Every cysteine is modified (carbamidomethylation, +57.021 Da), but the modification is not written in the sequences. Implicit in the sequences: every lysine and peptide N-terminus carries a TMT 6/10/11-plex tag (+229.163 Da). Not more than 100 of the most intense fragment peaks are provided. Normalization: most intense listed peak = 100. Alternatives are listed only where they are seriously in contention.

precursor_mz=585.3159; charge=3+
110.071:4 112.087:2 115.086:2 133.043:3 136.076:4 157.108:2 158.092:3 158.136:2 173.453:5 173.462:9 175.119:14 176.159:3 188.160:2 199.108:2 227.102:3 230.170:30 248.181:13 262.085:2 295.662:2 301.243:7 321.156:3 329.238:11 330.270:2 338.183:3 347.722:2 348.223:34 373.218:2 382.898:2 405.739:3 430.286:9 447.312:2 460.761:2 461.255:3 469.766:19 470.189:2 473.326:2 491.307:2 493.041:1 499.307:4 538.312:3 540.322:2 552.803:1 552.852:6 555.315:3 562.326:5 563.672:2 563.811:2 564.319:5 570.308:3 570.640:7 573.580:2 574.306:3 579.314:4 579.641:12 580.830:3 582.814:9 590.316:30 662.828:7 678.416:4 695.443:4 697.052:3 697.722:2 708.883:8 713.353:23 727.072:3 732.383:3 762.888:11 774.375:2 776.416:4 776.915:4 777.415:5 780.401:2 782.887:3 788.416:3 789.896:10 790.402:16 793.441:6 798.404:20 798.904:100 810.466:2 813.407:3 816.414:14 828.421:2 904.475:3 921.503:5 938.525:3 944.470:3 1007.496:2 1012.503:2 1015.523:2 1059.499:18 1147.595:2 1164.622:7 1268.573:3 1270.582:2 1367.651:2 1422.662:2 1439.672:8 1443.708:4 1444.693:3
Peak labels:
- 112.087: imm R-NH3
- 133.043: imm C(cam)
- 136.076: imm Y
- 157.108: y1-H2O
- 158.092: y1-NH3
- 175.119: y1
- 199.108: internal-PE-CO
- 227.102: internal-PE
- 230.170: cleaved tag
- 262.085: internal-TC
- 301.243: a1
- 321.156: y2-NH3
- 329.238: b1
- 338.183: y2
- 348.223: y3^2+
- 405.739: y4^2+
- 430.286: b2
- 460.761: y5-H2O^2+
- 461.255: y5-NH3^2+
- 469.766: y5^2+
- 470.189: internal-PEQD
- 562.326: a3
- 574.306: y7-NH3^2+
- 579.314: parent-H2O^3+
- 579.641: parent-NH3^3+
- 582.814: y7^2+
- 590.316: b3
- 662.828: y8^2+
- 678.416: y3-NH3
- 695.443: y3
- 708.883: b8^2+
- 713.353: y9^2+
- 788.416: a5
- 793.441: y4-NH3
- 798.404: b5-H2O
- 810.466: y4
- 816.414: b5
- 921.503: y5-NH3
- 938.525: y5
- 944.470: b6
- 1059.499: b7
- 1147.595: y7-NH3
- 1164.622: y7
Interpretation: VTCPEQDKYR (0.99)
Modified residues: only the fixed ones | Formula: C70[13C]8H126N18[15N]2O23S | Cleavages seen: 8 of 9 | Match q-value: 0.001 | Species: Homo sapiens | Neutral mass: 1752.926 Da

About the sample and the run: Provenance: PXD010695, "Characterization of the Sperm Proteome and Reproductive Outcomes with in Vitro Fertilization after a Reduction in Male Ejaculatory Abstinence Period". The sample derives from Homo sapiens. Sample conditions: material: sperm from semen; clinical group: normal. Protease used: trypsin. MS instrument: Orbitrap Fusion | fragmentation: HCD.